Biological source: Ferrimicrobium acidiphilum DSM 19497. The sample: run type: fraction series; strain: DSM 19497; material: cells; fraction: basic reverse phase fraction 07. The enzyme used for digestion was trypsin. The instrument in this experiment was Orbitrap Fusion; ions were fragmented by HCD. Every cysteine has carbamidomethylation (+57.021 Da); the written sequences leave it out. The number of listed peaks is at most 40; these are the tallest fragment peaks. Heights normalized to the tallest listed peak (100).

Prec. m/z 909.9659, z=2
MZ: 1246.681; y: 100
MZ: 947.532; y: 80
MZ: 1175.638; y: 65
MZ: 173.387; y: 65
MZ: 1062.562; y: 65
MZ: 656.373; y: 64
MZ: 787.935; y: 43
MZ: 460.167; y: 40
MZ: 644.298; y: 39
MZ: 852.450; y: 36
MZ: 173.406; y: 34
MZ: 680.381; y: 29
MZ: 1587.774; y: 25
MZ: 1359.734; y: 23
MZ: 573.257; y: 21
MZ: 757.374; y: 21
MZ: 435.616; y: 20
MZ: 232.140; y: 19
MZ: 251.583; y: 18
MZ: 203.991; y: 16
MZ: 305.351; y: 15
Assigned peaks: 232.140 y2; 656.373 y6; 947.532 y8; 1062.562 y9; 1175.638 y10; 1246.681 y11; 680.381 y12^2; 787.935 y15^2; 852.450 y16^2; 460.167 b5; 573.257 b6; 644.298 b7; 757.374 b8; 1587.774 b15
Candidates:
- DESGAIALDYKPVVQ[Deamidated]GR [strong, 95%]
Mods: deamidation on Q15 | Molecular formula: C79H127N21O28 | Mass error: +0.7 ppm | Precursor neutral mass: 1817.917 Da | Stretches of unproven order: S3-A5, Y10-K11, P12-Q15, G16-R17